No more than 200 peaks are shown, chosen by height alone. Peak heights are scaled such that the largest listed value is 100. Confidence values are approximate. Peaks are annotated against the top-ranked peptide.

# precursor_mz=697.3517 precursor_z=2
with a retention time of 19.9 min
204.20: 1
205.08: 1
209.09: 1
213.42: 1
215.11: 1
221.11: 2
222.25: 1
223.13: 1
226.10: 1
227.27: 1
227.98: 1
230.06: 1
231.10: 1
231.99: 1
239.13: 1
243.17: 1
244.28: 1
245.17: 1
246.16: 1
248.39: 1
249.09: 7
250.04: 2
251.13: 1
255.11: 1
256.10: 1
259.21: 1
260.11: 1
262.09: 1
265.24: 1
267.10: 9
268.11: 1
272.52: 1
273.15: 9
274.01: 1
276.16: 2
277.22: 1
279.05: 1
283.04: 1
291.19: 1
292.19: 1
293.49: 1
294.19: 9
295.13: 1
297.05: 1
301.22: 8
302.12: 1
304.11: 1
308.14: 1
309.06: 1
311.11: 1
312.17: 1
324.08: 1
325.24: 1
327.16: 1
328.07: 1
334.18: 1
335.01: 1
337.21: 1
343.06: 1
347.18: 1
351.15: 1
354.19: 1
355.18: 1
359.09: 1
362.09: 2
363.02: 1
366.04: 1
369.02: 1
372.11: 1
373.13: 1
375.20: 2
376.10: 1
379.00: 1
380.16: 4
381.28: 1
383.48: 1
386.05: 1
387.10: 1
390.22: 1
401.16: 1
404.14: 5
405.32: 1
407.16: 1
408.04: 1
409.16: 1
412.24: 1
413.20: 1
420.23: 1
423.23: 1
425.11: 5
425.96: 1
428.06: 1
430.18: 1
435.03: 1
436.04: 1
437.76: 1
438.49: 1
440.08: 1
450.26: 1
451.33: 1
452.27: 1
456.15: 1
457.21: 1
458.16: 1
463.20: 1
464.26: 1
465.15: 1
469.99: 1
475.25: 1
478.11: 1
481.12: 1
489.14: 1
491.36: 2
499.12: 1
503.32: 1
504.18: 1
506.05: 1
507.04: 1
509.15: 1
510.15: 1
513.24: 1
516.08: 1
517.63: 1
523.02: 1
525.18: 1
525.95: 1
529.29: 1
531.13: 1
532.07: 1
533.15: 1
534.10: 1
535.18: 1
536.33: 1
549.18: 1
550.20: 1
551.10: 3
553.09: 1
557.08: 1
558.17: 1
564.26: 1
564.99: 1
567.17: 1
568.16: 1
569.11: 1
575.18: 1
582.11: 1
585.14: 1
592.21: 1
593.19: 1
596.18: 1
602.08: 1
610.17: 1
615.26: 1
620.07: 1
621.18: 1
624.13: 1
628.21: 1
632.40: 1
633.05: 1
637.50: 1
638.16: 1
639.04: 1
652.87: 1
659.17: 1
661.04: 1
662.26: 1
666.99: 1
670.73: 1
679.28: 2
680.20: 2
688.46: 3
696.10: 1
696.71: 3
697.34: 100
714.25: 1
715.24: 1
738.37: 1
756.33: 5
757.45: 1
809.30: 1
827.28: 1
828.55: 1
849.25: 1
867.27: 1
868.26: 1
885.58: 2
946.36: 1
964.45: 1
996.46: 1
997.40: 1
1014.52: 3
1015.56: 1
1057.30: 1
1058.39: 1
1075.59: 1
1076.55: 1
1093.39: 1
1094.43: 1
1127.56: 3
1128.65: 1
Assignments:
267.10	b2
301.22	y3
249.09	b2-H2O
756.33	y7
380.16	b3
1014.52	y9
688.46	precursor-H2O²⁺
1127.56	y10
885.58	y8
362.09	b3-H2O
509.15	b4
633.05	y11²⁺
204.20	y2
1128.65	y10 13C
1015.56	y9 13C
757.45	y7 13C
239.13	a2
531.13	y5
638.16	b5
610.17	a5
1093.39	b9
996.46	y9-H2O
381.28	b3 13C
412.24	y4-H2O
1094.43	b9 13C
738.37	y7-H2O
430.18	y4
363.02	b3-H2O 13C
510.15	b4 13C
997.40	y9-H2O 13C
413.20	y4-H2O 13C
964.45	b8
532.07	y5 13C
Rank 1: EHIEEPKTEPGK
Match confidence: near certain
Lower-ranked matches: n/a
PTMs: none; Molecular formula: C60H96N16O22; Precursor error: +0.2 ppm; Matched intensity: 23%; Backbone bonds with an ion: 9 of 11; Organism: Bacillus subtilis; Neutral mass: 1392.689 Da; Specificity: one end was not made by the enzyme; Order taken from the database: P6-K7, G11-K12

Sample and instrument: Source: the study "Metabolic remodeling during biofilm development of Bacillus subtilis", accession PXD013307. Sampled organism(s): Bacillus subtilis subsp. subtilis NCIB 3610 = ATCC 6051 = DSM 10. The sample: strain: NCIB 3610; material: pellicle biofilm cells; time: 32 h. Digested with trypsin. Note that fragmentation was by HCD. Expect fragment mass errors of up to 0.5 m/z.